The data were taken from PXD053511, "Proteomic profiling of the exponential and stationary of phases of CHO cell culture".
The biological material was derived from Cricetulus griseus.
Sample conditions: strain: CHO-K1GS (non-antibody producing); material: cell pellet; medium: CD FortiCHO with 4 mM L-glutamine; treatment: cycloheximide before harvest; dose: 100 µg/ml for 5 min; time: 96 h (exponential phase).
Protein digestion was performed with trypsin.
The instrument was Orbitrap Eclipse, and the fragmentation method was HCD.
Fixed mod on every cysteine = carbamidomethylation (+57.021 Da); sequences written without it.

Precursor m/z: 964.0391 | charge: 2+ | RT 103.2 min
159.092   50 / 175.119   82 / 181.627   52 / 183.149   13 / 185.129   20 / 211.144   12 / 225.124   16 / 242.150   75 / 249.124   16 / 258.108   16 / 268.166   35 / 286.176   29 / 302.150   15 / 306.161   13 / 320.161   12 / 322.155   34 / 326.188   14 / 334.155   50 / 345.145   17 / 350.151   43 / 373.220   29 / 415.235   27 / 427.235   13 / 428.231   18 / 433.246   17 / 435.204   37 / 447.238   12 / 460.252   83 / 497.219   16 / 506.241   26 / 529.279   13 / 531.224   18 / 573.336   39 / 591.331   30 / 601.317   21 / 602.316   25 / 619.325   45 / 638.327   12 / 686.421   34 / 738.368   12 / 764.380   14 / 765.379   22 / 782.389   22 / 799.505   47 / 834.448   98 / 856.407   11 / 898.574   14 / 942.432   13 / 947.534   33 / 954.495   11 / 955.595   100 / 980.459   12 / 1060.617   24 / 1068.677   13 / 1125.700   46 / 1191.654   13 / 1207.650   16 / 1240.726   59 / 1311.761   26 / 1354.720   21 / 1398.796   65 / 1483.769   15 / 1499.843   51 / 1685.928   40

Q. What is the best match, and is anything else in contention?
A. LQWTSADGLGVLIISPTR
Estimated confidence: 99%

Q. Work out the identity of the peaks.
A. 159.092 imm. W | 175.119 y(1) | 225.124 b(2)-NH3 | 242.150 b(2) | 373.220 y(3) | 428.231 b(3) | 460.252 y(4) | 529.279 b(4) | 573.336 y(5) | 686.421 y(6) | 799.505 y(7) | 898.574 y(8) | 955.595 y(9) | 1068.677 y(10) | 1125.700 y(11) | 1240.726 y(12) | 1311.761 y(13) | 1398.796 y(14) | 1499.843 y(15) | 1685.928 y(16)

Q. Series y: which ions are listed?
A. y1, y3, y4, y5, y6, y7, y8, y9, y10, y11, y12, y13, y14, y15 and y16.

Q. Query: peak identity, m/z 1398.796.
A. That peak, m/z 1398.796, is y(14): the last 14 residues (SADGLGVLIISPTR), charge 1+.

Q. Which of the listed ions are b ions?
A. b2, b3 and b4.

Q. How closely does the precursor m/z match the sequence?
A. Calc. m/z 964.0360, error +3.2 ppm.